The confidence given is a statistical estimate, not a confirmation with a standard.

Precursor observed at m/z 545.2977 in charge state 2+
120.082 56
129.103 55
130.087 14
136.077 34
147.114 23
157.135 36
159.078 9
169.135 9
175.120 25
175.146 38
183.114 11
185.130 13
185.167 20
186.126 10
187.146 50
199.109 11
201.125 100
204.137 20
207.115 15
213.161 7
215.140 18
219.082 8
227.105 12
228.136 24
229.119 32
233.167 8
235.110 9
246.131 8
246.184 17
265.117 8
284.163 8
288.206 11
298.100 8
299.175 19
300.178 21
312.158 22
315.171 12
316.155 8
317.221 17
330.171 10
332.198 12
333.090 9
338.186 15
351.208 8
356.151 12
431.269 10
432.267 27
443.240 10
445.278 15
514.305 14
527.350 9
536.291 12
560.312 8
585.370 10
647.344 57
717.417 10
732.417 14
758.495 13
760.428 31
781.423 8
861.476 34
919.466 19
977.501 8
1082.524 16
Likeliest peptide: DLTLSDLQGK
Estimated probability: 99%
Molecular formula: C46H80N12O18
Calculated monoisotopic mass: 1088.5714 Da
Matched intensity: 40%
Order not fixed by the main ion series: D1-L2
Assignments:
| m/z | ion |
|---|---|
| 129.103 | y(1)-H2O |
| 130.087 | y(1)-NH3 |
| 147.114 | y(1) |
| 186.126 | y(2)-H2O |
| 201.125 | a(2) |
| 204.137 | y(2) |
| 229.119 | b(2) |
| 299.175 | internal LQG |
| 312.158 | b(3)-H2O |
| 315.171 | y(3)-NH3 |
| 316.155 | internal LSD |
| 330.171 | b(3) |
| 332.198 | y(3) |
| 445.278 | y(4) |
| 536.291 | parent-H2O++ |
| 560.312 | y(5) |
| 647.344 | y(6) |
| 760.428 | y(7) |
| 861.476 | y(8) |

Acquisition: Digest: trypsin. Acquired on Orbitrap Fusion Lumos with HCD.